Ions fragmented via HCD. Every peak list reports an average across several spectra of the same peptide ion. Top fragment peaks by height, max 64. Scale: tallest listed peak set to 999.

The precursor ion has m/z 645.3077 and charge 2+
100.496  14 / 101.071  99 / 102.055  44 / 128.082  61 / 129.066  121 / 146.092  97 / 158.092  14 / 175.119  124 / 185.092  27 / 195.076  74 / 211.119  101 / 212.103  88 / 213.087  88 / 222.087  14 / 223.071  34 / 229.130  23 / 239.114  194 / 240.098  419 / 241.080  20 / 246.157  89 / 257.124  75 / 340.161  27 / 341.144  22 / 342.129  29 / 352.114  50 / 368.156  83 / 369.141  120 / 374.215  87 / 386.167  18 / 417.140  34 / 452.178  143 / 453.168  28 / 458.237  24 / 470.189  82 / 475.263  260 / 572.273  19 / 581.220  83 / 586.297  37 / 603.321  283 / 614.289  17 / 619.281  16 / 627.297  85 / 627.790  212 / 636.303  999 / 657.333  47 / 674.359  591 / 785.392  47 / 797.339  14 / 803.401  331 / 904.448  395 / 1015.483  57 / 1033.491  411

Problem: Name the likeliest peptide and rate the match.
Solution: QQETEAQTQAR
Posterior probability: 0.99

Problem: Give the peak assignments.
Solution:
- p-18(2+), 636.30
- y6, 674.36
- b2-17, 240.10
- y9, 1033.49
- y8, 904.45
- y7, 803.40
- y5, 603.32
- y4, 475.26
- b2-18, 239.11
- y1, 175.12
- b3-17, 369.14
- a1, 101.07
- y2, 246.16
- y3, 374.22
- b3-18, 368.16
- b4-17, 470.19
- b2, 257.12
- y9-18, 1015.48
- y7-18, 785.39
- y6-17, 657.33
- imm(E), 102.06
- y5-17, 586.30
- y4-17, 458.24
- a2, 229.13
- y10-18(2+), 572.27
- b3, 386.17
- b7-18, 797.34
- y1-17, 158.09

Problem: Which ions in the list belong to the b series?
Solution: b2 and b3.